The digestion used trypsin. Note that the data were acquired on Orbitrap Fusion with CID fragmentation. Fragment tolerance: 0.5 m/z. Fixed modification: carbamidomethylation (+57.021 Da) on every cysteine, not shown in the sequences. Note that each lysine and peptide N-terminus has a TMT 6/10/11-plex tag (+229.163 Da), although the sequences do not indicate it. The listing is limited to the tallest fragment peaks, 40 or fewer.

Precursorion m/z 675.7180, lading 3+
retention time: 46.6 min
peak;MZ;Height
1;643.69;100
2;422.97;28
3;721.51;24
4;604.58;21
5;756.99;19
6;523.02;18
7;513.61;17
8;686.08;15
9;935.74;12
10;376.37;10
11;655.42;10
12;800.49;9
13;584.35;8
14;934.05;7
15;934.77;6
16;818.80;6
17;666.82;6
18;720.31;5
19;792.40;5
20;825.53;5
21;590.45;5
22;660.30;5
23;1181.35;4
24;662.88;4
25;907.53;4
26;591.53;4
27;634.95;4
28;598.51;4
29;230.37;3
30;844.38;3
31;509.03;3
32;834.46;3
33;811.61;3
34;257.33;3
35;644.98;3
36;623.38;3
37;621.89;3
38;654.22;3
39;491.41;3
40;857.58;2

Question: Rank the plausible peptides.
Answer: AKADAEYYAAHK, 99%

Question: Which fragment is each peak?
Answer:
b4^2: 422.97
b9^2: 721.51
b7^2: 604.58
b10^2: 756.99
b6^2: 523.02
b8^2: 686.08
y1: 376.37
y4: 655.42
y5-H2O: 800.49
y3: 584.35
b11^2: 825.53
b4: 844.38
y2^2: 257.33
y6^2: 491.41

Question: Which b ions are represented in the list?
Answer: b4, b6, b7, b8, b9, b10 and b11.

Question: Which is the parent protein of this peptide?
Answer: Erlin-1 (ERLIN1, O75477), residues 258 to 269.